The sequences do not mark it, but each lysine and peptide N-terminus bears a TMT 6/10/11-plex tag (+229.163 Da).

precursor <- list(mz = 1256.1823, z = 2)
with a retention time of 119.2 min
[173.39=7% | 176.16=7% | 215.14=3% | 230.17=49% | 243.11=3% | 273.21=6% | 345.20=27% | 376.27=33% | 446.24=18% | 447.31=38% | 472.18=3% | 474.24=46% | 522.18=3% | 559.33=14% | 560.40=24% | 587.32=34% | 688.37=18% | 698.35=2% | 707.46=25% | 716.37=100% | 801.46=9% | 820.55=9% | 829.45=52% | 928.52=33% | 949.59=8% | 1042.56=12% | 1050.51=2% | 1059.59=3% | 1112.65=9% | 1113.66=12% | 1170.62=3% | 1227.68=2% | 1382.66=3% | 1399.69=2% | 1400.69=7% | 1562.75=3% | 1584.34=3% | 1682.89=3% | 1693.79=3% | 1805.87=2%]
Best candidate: DEIEIVNQNDYEIFLAK (confidence 90%)
Mods: only the fixed ones | Chemical formula: C108[13C]8H181N23[15N]2O36 | Theoretical neutral mass: 2510.3310 Da | Intensity explained: 93% | Protein match: Protein ref(2)P (ref(2)P, P14199) | Measured neutral mass: 2510.350 Da | Residues the ladder does not order: none
Peak identities: cleaved tag at 230.17, int. NQ at 243.11, b1 at 345.20, y1 at 376.27, a2 at 446.24, y2 at 447.31, int. NQND at 472.18, b2 at 474.24, int. NDYE at 522.18, a3 at 559.33, y3 at 560.40, b3 at 587.32, a4 at 688.37, b4-18 at 698.35, y4 at 707.46, b4 at 716.37, a5 at 801.46, y5 at 820.55, b5 at 829.45, b6 at 928.52, y6 at 949.59, b7 at 1042.56, y7 at 1112.65, y7 isotope at 1113.66, b8 at 1170.62, y8 at 1227.68, b10-17 at 1382.66, b10 at 1399.69, b11 at 1562.75, y12 at 1682.89

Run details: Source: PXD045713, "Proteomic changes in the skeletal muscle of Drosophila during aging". The biological source of the sample is Drosophila melanogaster. Sample conditions: run type: fraction series; strain: w1118; material: thorax (skeletal muscle), male; mixed conditions: age 1 week and 8 weeks; fraction: 9. Digest: trypsin. The instrument was Orbitrap Fusion, and the fragmentation method was HCD.